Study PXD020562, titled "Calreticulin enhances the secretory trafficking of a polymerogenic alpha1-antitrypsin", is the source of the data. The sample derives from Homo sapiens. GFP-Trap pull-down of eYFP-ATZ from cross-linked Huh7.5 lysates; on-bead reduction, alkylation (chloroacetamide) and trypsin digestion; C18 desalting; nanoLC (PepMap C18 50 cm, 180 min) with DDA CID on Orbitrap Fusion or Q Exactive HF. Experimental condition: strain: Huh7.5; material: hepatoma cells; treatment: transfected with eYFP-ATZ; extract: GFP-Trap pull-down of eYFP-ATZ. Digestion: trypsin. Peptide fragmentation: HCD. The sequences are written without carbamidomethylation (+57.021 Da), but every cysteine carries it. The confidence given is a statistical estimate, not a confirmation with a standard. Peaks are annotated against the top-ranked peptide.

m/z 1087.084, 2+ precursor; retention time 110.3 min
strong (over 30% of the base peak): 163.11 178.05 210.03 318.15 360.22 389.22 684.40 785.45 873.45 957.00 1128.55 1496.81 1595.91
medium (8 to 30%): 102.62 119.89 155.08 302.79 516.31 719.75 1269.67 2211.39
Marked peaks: 360.22 (y3 +VNK) | 516.31 (y5 +GV) | 684.40 (y7 +PA) | 785.45 (y8 +T) | 1269.67 (y13) | 1496.81 (y16 +GGI) | 957.00 (y20 2+) | 155.08 (int. PG) | 318.15 (int. PGY)
Likeliest peptide: FLPGYVGGIQEGAVTPAGVVNK (confidence 90%)
Modified residues: none | Formula: C100H157N25O29 | Calculated mass: 2172.1579 Da | Matched intensity: 55% | From protein: 7-dehydrocholesterol reductase (DHCR7, Q9UBM7) | Taxon: Homo sapiens | Order not fixed by the main ion series: F1-L2, P3-V6, G7-I9, Q10-V14, P16-A17, G18-V19, V20-K22